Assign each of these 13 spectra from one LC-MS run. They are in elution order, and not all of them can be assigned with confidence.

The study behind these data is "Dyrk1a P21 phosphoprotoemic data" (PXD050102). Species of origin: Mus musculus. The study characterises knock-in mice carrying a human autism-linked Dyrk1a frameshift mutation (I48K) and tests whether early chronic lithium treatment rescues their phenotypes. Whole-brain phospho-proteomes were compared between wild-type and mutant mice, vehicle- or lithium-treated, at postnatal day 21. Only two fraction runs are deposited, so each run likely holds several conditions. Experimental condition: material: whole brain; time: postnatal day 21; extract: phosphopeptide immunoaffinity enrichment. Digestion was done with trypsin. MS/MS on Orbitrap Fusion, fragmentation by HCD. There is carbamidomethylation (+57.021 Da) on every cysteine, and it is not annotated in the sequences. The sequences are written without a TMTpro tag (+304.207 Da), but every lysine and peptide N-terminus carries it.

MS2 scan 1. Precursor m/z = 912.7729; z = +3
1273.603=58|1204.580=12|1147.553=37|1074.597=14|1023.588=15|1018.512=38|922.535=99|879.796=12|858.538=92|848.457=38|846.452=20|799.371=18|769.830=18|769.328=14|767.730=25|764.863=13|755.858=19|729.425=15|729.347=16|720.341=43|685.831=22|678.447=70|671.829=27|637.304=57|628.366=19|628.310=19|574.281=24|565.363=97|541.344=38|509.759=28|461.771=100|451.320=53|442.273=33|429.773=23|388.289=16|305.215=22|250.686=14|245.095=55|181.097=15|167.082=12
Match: HVSTSSDEGS[+79.9663]PSASTPM[+15.9949]INK - 99%
Mass error: -0.1 ppm; Stretches of unproven order: S3-T4, S5-D7, S10-S14, P16-M17
Identified fragments: 451.320 = y1, 565.363 = y2, 678.447 = y3, 922.535 = y5, 461.771 = y5++, 1023.588 = y6, 442.273 = b1, 541.344 = b2, 729.425 = b4, 1018.512 = b7, 509.759 = b7++, 1147.553 = b8, 574.281 = b8++, 1204.580 = b9, 858.538 = y5-CH4SO, 429.773 = y5-CH4SO++, 1273.603 = b10-H3PO4, 637.304 = b10-H3PO4++, 685.831 = b11-H3PO4++, 729.347 = b12-H3PO4++, 769.328 = b12-H2O++, 764.863 = b13-H3PO4++, 245.095 = int(PM[+15.9949]), 305.215 = whole tag, 769.830 = b12-H2O++ M+1

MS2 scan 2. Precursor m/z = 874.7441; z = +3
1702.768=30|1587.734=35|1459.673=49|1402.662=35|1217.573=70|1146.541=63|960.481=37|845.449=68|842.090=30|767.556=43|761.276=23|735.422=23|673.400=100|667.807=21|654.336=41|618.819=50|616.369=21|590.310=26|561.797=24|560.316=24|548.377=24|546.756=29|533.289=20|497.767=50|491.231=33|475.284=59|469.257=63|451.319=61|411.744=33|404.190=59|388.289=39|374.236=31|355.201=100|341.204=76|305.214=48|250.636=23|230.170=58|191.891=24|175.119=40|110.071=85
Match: S[+79.9663]TPHLDGAGGGAAGEDGDLGLGSAR - 98%
Mass error: +2.3 ppm; Stretches of unproven order: S1-H4, G14-E15, G17-D18, G20-A24
Identified fragments: 175.119 = y1, 560.316 = y6, 673.400 = y7, 845.449 = y9, 960.481 = y10, 1146.541 = y12, 1217.573 = y13, 1402.662 = y16, 1459.673 = y17, 1587.734 = y19, 1702.768 = y20, 404.190 = b4++, 546.756 = b7++, 667.807 = b11++, 475.284 = b2-H3PO4, 355.201 = b4-H3PO4++, 411.744 = b5-H3PO4++, 469.257 = b6-H3PO4++, 497.767 = b7-H3PO4++, 533.289 = b8-H3PO4++, 561.797 = b9-H3PO4++, 590.310 = b10-H3PO4++, 618.819 = b11-H3PO4++, 654.336 = b12-H3PO4++, 842.090 = precursor-H3PO4+++, 110.071 = Imm-H, 305.214 = whole tag

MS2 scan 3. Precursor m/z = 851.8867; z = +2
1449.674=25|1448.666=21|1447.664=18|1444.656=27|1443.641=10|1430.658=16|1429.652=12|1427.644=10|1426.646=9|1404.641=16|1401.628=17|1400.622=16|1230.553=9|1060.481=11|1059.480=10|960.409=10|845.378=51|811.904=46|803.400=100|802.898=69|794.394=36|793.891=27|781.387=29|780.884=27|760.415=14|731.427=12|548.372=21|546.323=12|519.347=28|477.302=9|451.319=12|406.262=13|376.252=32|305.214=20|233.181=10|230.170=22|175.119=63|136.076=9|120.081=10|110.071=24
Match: ATS[+79.9663]VDYSSFADR - 99%
Mass error: +1.0 ppm; Stretches of unproven order: Y6-D11
Identified fragments: 175.119 = y1, 845.378 = y7, 960.409 = y8, 1059.480 = y9, 376.252 = b1, 477.302 = b2, 546.323 = b3-H3PO4, 760.415 = b5-H3PO4, 1430.658 = b11-H3PO4, 802.898 = precursor-H3PO4++, 120.081 = Imm-F, 136.076 = Imm-Y, 305.214 = whole tag, 803.400 = precursor-H3PO4++ M+1, 1060.481 = y9 M+1

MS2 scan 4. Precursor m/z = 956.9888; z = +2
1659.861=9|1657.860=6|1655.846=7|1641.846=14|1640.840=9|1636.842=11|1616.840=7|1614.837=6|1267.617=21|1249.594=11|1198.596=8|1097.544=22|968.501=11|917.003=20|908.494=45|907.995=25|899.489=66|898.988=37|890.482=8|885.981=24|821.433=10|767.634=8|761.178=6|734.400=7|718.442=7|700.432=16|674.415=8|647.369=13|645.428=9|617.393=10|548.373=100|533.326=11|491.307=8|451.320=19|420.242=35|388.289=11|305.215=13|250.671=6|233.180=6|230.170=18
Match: DLNSSFETS[+79.9663]PK - 99%
Mass error: +8.1 ppm; Stretches of unproven order: none
Identified fragments: 451.320 = y1, 548.373 = y2, 420.242 = b1, 533.326 = b2, 647.369 = b3, 734.400 = b4, 821.433 = b5, 968.501 = b6, 1097.544 = b7, 1198.596 = b8, 617.393 = y3-H3PO4, 718.442 = y4-H3PO4, 1267.617 = b9-H3PO4, 907.995 = precursor-H3PO4++, 305.215 = whole tag, 908.494 = precursor-H3PO4++ M+1

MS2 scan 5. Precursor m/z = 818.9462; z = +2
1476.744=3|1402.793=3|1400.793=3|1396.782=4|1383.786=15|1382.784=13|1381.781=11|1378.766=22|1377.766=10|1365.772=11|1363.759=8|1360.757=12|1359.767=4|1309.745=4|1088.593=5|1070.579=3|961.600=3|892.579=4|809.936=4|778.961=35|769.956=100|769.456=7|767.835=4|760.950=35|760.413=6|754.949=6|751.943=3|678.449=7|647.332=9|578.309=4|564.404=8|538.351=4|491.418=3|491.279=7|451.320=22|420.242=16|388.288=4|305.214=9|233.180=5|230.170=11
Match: DASS[+79.9663]LTNLK - 98%
Mass error: +3.0 ppm; Stretches of unproven order: L5-T6
Identified fragments: 451.320 = y1, 564.404 = y2, 678.449 = y3, 892.579 = y5, 420.242 = b1, 491.279 = b2, 578.309 = b3, 961.600 = y6-H3PO4, 647.332 = b4-H3PO4, 760.413 = b5-H3PO4, 1088.593 = b8-H3PO4, 769.956 = precursor-H3PO4++, 809.936 = precursor-H2O++, 305.214 = whole tag

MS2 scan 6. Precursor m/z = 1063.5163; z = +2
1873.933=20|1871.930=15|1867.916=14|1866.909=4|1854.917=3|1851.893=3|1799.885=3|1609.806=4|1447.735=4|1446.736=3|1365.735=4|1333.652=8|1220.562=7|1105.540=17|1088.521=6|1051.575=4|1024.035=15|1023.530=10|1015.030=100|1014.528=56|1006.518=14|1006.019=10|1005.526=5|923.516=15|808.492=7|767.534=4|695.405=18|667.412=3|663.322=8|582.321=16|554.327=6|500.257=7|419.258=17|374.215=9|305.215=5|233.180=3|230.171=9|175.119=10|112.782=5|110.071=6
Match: NYILDQTNVYGS[+79.9663]AQR - 99%
Mass error: +0.7 ppm; Stretches of unproven order: T7-V9, Y10-S12, A13-Q14
Identified fragments: 175.119 = y1, 374.215 = y3, 419.258 = b1, 582.321 = b2, 695.405 = b3, 808.492 = b4, 923.516 = b5, 1051.575 = b6, 1365.735 = b9, 500.257 = y5-H3PO4, 663.322 = y6-H3PO4, 1105.540 = y10-H3PO4, 1220.562 = y11-H3PO4, 1333.652 = y12-H3PO4, 1446.736 = y13-H3PO4, 1609.806 = y14-H3PO4, 554.327 = a2, 667.412 = a3, 1014.528 = precursor-H3PO4++, 305.215 = whole tag, 1015.030 = precursor-H3PO4++ M+1, 1447.735 = y13-H3PO4 M+1

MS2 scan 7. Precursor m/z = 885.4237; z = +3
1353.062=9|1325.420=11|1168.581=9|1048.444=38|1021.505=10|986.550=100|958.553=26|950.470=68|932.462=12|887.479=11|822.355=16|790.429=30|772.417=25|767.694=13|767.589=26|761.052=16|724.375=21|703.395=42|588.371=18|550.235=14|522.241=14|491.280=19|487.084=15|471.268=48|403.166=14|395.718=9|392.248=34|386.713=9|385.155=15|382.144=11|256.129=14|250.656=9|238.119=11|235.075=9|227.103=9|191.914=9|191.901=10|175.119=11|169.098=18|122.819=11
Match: SPVDSPVPASM[+15.9949]FAPEPSS[+79.9663]PGAAR - 85%; else SPVDSPVPASM[+15.9949]FAPEPS[+79.9663]SPGAAR - 10%
Mass error: +2.7 ppm; Stretches of unproven order: P2-V3, P8-A13, P14-E15, P16-S18, P19-A22
Identified fragments for the first candidate: 175.119 = y1, 471.268 = y5, 822.355 = y8, 1048.444 = y10, 392.248 = b1, 588.371 = b3, 703.395 = b4, 790.429 = b5, 887.479 = b6, 986.550 = b7, 724.375 = y8-H3PO4, 403.166 = y8-NH3++, 950.470 = y10-H3PO4, 1021.505 = y11-H3PO4, 1168.581 = y12-H3PO4, 772.417 = b5-H2O, 958.553 = a7, 169.098 = int(PA), 227.103 = int(PE), 235.075 = int(SM[+15.9949]), 238.119 = int(PAS-H2O), 256.129 = int(PAS), 382.144 = int(SM[+15.9949]F), 550.235 = int(PASM[+15.9949]F)

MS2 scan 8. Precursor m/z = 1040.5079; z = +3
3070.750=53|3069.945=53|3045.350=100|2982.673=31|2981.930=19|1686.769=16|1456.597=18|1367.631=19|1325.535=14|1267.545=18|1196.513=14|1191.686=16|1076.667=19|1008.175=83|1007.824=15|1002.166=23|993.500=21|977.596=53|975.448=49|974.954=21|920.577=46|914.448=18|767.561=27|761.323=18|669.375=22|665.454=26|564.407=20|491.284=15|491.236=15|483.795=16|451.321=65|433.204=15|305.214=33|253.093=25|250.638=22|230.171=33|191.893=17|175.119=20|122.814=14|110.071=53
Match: QTSKGEDVGY[+79.9663]VASEITMSDEER - 40%; else QTS[+79.9663]KGEDVGYVASEITMSDEER - 10%; else QT[+79.9663]SKGEDVGYVASEITMSDEER - 10%
Identified fragments for the first candidate: 175.119 = y1, 433.204 = y3, 1196.513 = y10, 1267.545 = y11, 669.375 = b7-NH3++, 1007.824 = precursor-H3PO4+++, 305.214 = whole tag

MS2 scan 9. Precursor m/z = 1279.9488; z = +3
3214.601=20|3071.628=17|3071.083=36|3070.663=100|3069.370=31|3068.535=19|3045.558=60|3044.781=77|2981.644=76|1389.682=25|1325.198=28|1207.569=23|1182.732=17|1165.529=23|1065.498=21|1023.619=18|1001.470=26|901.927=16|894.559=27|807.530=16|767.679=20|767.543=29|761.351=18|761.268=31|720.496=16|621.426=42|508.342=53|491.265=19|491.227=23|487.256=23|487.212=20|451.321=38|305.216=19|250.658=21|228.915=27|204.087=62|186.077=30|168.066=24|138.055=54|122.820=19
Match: MSHSSSGSAALS[+79.9663]PGEEAEQAETSSIQSSVLGK - 85%
Mass error: -0.7 ppm; Stretches of unproven order: M1-S8, L11-Q26
Identified fragments: 451.321 = y1, 508.342 = y2, 621.426 = y3, 720.496 = y4, 807.530 = y5, 894.559 = y6, 1065.498 = b8, 1207.569 = b10, 1389.682 = b12-H3PO4, 1001.470 = b18-H3PO4++, 1165.529 = b21-H3PO4++, 305.216 = whole tag

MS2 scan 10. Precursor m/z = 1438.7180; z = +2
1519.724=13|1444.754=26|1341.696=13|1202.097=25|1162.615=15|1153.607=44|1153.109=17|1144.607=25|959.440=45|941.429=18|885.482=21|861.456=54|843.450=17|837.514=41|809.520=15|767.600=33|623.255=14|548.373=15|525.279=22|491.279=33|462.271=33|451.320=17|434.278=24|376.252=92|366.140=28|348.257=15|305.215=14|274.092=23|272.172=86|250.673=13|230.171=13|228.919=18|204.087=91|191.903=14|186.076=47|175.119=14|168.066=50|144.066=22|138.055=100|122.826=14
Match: APPGPLPPAAS[+79.9663]PGPPAASPPAAPSS[+79.9663]PR - 55%; else APPGPLPPAASPGPPAAS[+79.9663]PPAAPSS[+79.9663]PR - 30%
Identified fragments for the first candidate: 175.119 = y1, 272.172 = y2, 623.255 = y5, 959.440 = y9, 376.252 = b1, 837.514 = b6, 525.279 = y5-H3PO4, 861.456 = y9-H3PO4, 941.429 = y9-H2O, 1341.696 = y15-H3PO4, 1202.097 = y26-H3PO4++, 348.257 = a1, 809.520 = a6, 462.271 = int(PPGPL), 305.215 = whole tag

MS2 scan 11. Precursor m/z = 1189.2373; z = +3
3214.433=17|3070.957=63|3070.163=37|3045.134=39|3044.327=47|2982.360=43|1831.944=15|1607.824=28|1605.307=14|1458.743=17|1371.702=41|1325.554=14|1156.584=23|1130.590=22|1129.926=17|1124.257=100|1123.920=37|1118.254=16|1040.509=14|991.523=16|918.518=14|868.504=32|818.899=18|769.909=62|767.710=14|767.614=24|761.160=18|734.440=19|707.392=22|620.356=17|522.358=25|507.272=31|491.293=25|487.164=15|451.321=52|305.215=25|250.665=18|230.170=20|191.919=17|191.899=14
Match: SDISPLT[+79.9663]PRESS[+79.9663]PLYSPGFSDSTSAAK - 60%; else SDISPLT[+79.9663]PRES[+79.9663]SPLYSPGFSDSTSAAK - 5%; else SDIS[+79.9663]PLTPRESS[+79.9663]PLYSPGFSDSTSAAK - 5%; else SDISPLTPRES[+79.9663]S[+79.9663]PLYSPGFSDSTSAAK - 5%
Identified fragments for the first candidate: 451.321 = y1, 522.358 = y2, 868.504 = y6, 1371.702 = y11, 1458.743 = y12, 1831.944 = y15, 507.272 = b2, 620.356 = b3, 707.392 = b4, 3044.327 = b25, 818.899 = b12-H3PO4++, 1156.584 = precursor-H3PO4+++, 305.215 = whole tag

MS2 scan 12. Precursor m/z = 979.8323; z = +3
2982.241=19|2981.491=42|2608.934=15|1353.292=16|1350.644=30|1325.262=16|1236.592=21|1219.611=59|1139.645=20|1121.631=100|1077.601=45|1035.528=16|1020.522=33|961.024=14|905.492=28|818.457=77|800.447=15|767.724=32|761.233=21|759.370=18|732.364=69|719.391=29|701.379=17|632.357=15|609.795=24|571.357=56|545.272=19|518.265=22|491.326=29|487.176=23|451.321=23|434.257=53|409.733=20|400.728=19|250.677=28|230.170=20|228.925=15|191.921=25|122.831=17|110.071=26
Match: EPTSVSDSENIAAIPSPVTS[+79.9663]PVLSR - 80%; else EPTSVSDSENIAAIPSPVT[+79.9663]SPVLSR - 10%
Identified fragments for the first candidate: 571.357 = y5, 1035.528 = y9, 518.265 = y9++, 1219.611 = y11, 434.257 = b1, 632.357 = b3, 719.391 = b4, 818.457 = b5, 905.492 = b6, 1020.522 = b7, 1236.592 = b9, 1350.644 = b10, 1121.631 = y11-H3PO4, 701.379 = b4-H2O, 800.447 = b5-H2O

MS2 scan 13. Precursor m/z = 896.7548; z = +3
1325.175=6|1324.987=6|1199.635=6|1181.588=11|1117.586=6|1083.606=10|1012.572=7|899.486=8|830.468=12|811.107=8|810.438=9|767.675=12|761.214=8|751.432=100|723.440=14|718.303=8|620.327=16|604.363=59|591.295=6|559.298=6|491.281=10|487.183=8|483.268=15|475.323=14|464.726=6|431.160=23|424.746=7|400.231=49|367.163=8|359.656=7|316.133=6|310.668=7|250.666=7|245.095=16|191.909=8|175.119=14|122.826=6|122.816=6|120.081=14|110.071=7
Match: GIEFPM[+15.9949]ADLDALS[+79.9663]PIHT[+79.9663]PQR - 99%
Mass error: +1.2 ppm; Stretches of unproven order: G1-I2, P5-D8, L9-S13, P14-I15, H16-T17, P18-Q19
Identified fragments: 175.119 = y1, 400.231 = y3, 718.303 = y5, 359.656 = y5++, 464.726 = y7++, 475.323 = b2, 604.363 = b3, 751.432 = b4, 1181.588 = b8, 483.268 = y4-H3PO4, 620.327 = y5-H3PO4, 310.668 = y5-H3PO4++, 591.295 = y10-H3PO4++, 830.468 = b5-H2O, 1117.586 = b8-CH4SO, 723.440 = a4, 245.095 = int(PM[+15.9949]), 316.133 = int(PM[+15.9949]A), 431.160 = int(PM[+15.9949]AD), 110.071 = Imm-H, 120.081 = Imm-F